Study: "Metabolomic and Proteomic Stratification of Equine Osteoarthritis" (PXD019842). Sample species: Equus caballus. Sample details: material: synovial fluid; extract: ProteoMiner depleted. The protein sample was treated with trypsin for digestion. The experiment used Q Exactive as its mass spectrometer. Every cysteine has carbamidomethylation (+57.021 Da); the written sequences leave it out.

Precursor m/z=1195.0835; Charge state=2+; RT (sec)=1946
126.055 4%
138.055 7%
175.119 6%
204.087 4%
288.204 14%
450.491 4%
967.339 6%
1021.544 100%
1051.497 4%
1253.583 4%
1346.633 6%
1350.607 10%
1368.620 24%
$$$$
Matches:
* TKSIFNSAMQEMEVYVENIR, possible, 60%
Precursor neutral mass: 2388.152 Da
Peak annotations: 175.119 y1, 288.204 y2, 1021.544 y8, 1051.497 b18²⁺, 1350.607 b12-H2O, 1368.620 b12